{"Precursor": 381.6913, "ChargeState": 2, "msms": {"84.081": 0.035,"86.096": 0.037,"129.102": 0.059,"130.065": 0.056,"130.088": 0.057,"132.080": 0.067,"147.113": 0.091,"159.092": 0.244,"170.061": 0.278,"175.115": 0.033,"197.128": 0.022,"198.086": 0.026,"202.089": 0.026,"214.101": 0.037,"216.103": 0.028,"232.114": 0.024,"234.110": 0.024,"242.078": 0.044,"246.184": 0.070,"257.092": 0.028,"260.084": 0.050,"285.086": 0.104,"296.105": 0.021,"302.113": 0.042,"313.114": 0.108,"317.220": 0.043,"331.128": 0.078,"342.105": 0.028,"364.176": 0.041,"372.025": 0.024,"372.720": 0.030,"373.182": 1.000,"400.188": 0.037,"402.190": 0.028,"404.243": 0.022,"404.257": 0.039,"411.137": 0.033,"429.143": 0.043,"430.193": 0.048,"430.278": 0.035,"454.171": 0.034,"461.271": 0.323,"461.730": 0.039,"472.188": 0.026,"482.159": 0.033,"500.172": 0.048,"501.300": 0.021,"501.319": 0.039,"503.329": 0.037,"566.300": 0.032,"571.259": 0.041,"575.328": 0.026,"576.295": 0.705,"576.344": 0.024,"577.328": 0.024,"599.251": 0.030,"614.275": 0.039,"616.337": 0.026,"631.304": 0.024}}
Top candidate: WDGSAVK (99%)
Modified residues: none
Chemical formula: C34H51N9O11
Monoisotopic mass: 761.3708 Da
Precursor mass error: -3.6 ppm
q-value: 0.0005
Source protein: Signal peptidase complex subunit 2 (SPCS2, Q15005)
Position in protein: 51-57
Organism: Homo sapiens
Stretches of unproven order: none
Peak assignments:
- 373.18: p-NH3++
- 576.30: y6
- 461.27: y5
- 159.09: imm W
- 147.11: y1
- 246.18: y2
- 129.10: y1-H2O
- 130.09: y1-NH3
- 317.22: y3
- 302.11: b2
- 404.26: y4
- 84.08: imm K-NH3

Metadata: Organism(s): Homo sapiens. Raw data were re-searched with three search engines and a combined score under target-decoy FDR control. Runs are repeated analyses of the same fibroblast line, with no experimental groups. The peptides come from proteins digested with trypsin. Instrument for these spectra: TripleTOF 5600.